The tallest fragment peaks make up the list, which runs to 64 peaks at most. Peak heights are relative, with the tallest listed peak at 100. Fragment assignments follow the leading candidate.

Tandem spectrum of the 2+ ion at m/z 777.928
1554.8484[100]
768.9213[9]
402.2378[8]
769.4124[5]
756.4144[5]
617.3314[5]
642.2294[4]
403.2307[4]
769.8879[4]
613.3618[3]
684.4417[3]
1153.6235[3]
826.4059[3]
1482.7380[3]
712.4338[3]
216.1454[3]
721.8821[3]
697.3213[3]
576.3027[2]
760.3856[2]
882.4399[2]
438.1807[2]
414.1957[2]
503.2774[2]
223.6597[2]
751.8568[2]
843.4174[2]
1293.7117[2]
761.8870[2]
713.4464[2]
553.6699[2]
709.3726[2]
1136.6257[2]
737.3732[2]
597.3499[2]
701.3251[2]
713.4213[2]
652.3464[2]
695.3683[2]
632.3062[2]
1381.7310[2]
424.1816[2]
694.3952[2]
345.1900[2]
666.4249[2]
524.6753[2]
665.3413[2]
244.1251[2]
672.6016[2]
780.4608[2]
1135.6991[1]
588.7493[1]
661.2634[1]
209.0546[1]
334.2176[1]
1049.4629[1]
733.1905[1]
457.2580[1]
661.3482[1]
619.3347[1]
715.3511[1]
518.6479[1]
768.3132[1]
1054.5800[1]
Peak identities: 402.2378 y_4 | 457.2580 b_4 | 503.2774 y_5 | 613.3618 b_5 | 617.3314 y_6 | 652.3464 b_12-H2O++ | 661.3482 b_12++ | 684.4417 a_6 | 712.4338 b_6 | 768.9213 p-H2O++ | 769.4124 p-NH3++ | 826.4059 y_8-NH3 | 843.4174 y_8 | 1153.6235 b_10 | 1554.8484 p
Top candidate: LLTERVPENTPASK (99%)
Modified residues: none
Elemental formula: C67H115N19O23
Calculated monoisotopic mass: 1553.8413 Da
Bonds covered: 7 of 13
Protein: GPI-anchor transamidase (gpi8, Q9USP5)
Organism: Schizosaccharomyces pombe

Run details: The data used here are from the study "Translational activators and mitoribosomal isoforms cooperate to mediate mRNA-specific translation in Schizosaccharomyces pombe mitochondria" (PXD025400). Source species: Schizosaccharomyces pombe 927. Experimental condition: material: mitochondria; extract: anti-cMyc immunoprecipitate. Cleaved with trypsin. The measurements were made on timsTOF Pro.